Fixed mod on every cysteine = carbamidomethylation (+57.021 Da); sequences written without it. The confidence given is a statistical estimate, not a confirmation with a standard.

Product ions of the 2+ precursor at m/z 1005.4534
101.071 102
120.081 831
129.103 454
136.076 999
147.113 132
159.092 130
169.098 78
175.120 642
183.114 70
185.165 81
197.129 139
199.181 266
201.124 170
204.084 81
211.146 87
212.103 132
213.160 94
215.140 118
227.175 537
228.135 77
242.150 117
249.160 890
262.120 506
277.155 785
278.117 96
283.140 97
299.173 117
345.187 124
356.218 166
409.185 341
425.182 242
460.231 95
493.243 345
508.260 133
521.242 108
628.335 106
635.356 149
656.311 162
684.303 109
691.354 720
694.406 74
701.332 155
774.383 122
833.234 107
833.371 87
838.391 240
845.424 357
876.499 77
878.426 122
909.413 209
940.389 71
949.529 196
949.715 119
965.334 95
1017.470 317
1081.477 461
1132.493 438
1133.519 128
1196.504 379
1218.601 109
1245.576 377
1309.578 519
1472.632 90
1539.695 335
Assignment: YLFNYLDGDASGWVSM[Oxidation]R
How sure: 99%
Close rivals: none in contention
Mods: oxidation on M16
Bonds covered: 10 of 16
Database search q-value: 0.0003
From protein: Paraflagellar rod component (Tb08.30K1.530, Q57TU7)
Protein positions: 179-195
Assigned peaks: 120.081 (F immonium), 136.076 (Y immonium), 159.092 (W immonium), 175.120 (y1), 249.160 (a2), 262.120 (FN internal), 277.155 (b2), 278.117 (NY internal), 345.187 (y3-CH4SO), 409.185 (y3), 425.182 (FNY internal), 508.260 (y4), 521.242 (b4-NH3), 684.303 (b5-NH3), 701.332 (b5), 838.391 (y7), 845.424 (y8-CH4SO), 909.413 (y8), 1081.477 (y10), 1196.504 (y11), 1309.578 (y12), 1472.632 (y13)

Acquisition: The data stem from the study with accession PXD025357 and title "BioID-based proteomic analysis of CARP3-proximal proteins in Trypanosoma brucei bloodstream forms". Species of origin: Trypanosoma brucei. Experimental condition: material: cells; time: bloodstream form. Cleaved with trypsin. Note that the instrument was Q Exactive. Fragment peaks have been charge-reduced to 1+ wherever their charge could be determined.